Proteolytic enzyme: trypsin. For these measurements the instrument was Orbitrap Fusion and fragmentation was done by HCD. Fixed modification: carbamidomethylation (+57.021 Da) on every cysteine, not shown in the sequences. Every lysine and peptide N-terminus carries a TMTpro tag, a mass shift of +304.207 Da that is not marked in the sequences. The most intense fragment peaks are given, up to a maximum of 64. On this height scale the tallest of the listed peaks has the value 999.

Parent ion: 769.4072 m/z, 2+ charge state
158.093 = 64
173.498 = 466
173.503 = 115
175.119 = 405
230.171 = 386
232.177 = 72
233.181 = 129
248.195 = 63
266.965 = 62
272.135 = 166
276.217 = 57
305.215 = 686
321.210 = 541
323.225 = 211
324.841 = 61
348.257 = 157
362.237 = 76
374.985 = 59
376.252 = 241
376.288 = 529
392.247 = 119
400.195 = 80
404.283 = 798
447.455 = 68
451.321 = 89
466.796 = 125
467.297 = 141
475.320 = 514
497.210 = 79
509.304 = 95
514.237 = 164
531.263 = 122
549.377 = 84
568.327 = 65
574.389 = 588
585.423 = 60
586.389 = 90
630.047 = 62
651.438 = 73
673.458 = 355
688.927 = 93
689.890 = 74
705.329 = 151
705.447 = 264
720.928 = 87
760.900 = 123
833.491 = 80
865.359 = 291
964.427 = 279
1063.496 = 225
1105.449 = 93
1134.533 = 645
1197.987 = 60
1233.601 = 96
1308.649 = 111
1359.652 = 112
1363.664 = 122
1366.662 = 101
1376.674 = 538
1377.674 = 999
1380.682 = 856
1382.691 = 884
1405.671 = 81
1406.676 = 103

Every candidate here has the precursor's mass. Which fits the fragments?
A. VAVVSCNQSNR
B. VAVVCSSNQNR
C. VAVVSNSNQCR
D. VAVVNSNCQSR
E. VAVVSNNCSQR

B
Number of matched b and y ions: 9 for A, 12 for B, 9 for C, 9 for D and 9 for E.

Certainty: very high
Annotation: 158.093 y1-NH3, 175.119 y1, 272.135 y2-NH3, 305.215 cleaved tag, 376.288 a1, 400.195 y3-NH3, 404.283 b1, 475.320 b2, 514.237 y4-NH3, 531.263 y4, 574.389 b3, 673.458 b4, 705.329 y6, 760.900 parent-NH3++, 833.491 b5, 865.359 y7, 964.427 y8, 1063.496 y9, 1134.533 y10